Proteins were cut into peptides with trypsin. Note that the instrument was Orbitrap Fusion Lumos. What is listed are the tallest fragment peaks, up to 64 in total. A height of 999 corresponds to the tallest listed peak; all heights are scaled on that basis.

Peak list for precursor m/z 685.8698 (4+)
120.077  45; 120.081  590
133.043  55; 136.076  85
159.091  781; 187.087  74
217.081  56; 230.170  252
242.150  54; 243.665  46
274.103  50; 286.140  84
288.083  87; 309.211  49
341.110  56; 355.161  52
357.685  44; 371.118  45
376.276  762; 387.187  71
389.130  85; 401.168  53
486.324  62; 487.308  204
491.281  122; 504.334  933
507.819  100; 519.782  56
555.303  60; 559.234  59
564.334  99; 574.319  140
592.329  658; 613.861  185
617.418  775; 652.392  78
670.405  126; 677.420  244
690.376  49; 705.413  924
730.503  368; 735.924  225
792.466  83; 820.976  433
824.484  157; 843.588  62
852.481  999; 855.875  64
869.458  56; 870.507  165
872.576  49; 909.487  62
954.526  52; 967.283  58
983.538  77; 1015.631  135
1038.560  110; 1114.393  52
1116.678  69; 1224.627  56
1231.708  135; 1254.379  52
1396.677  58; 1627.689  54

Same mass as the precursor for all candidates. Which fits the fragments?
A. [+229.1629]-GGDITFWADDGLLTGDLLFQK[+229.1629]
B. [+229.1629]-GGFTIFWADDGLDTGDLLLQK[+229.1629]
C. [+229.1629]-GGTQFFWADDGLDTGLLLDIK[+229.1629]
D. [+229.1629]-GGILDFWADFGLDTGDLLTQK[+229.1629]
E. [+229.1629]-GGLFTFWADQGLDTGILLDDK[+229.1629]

B. Series b and y, matched ions: 2 for A, 16 for B, 1 for C, 2 for D and 5 for E.

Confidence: 99%
What each peak is: b6 at 852.481, y2 at 504.334, b5 at 705.413, imm(W) at 159.091, y3 at 617.418, y1 at 376.276, b4 at 592.329, imm(F) at 120.081, y4 at 730.503, tag ion at 230.170, a5 at 677.420, y2-NH3 at 487.308, a6 at 824.484, b4-H2O at 574.319, y9 at 1231.708, y7 at 1015.631, b3 at 491.281, b7 at 1038.560, a4 at 564.334, internal-DDG at 288.083, internal-DTGD at 389.130, internal-DGL at 286.140, internal-GLDT at 387.187, y8 at 1116.678, y2-H2O at 486.324, y5 at 843.588, b11 at 1396.677, b9 at 1224.627, internal-DT at 217.081, internal-LQ at 242.150, internal-DDGL at 401.168, internal-DTG at 274.103, y3(2+) at 309.211